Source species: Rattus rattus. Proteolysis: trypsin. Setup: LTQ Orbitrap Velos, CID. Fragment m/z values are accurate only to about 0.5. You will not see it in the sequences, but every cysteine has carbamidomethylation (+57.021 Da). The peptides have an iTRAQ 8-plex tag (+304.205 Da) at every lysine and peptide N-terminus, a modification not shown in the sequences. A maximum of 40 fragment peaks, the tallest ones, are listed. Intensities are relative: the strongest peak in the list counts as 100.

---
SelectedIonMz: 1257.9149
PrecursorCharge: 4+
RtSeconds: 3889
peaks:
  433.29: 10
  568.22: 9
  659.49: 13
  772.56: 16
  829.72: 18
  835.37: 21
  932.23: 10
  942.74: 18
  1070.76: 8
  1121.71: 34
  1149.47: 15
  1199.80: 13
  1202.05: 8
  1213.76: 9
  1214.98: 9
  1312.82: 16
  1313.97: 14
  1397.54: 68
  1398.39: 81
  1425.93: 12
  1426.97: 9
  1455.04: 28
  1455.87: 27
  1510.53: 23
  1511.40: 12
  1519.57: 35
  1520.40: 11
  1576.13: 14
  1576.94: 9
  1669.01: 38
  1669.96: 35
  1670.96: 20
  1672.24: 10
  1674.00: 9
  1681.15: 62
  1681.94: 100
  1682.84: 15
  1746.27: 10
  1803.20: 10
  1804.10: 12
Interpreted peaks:
1213.76,y16(2+)
1397.54,y20(2+)
932.23,y20(3+)
1455.04,y21(2+) +D
1681.15,y25(2+)
1202.05,y27(3+) +NE
433.29,b1 +Q
659.49,b3 +IL
772.56,b4 +L
829.72,b5 +G
942.74,b6 +I
1070.76,b7 +Q
1199.80,b8 +E
1312.82,b9 +L
1425.93,b10 +L
1669.01,b12 +NE
1313.97,b9 M+1
1426.97,b10 M+1
1669.96,b12 M+1
Potential peptides:
#1 QILLGIQELLNEPNIQDPAQAEAYTIYCQNRVEYEKR (0.90)
Modifications: only the fixed ones | Molecular formula: C208[13C]14H355N59[15N]2O69S | Theoretical neutral mass: 5027.6276 Da | Share of listed intensity explained: 45% | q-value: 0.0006 | Protein match: SUMO-conjugating enzyme UBC9 (Ube2i, P63281) | Position in protein: 111-147 | Neutral mass: 5027.630 Da | Residues whose order the peaks leave open: N11-E12, P13-Q16, P18-A21, E22-R37